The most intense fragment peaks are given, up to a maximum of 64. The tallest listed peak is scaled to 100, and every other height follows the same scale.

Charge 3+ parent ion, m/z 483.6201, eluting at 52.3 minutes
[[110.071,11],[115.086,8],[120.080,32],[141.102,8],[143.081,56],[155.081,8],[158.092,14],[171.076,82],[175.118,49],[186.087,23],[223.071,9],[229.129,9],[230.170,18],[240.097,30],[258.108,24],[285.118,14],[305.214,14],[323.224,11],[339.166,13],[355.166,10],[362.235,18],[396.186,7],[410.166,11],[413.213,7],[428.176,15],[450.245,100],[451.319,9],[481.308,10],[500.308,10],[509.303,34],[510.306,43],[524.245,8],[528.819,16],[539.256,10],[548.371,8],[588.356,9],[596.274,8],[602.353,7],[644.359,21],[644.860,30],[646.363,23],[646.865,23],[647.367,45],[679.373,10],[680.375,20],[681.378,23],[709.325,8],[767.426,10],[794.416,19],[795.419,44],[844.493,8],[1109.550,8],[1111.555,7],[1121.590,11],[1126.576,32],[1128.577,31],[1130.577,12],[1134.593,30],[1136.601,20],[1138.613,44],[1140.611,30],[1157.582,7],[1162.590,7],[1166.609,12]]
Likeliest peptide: [TMTpro]-K[TMTpro]FDGFAR
Conf.: high
Runners-up: none in contention
Theoretical neutral mass: 1447.8433 Da; Mass error: -3.3 ppm; Explained intensity: 19%; Species: Homo sapiens; Observed mass: 1447.838 Da
Peak identities:
Imm-F 120.080
y1-NH3 158.092
y1 175.118
y2-NH3 229.129
cleaved tag 305.214
y4 450.245
b3^2 500.308
b4^2 528.819
b5^2 602.353

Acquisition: Sample: Homo sapiens. Proteolysis: trypsin. Acquisition details: instrument Orbitrap Exploris 480, fragmentation HCD.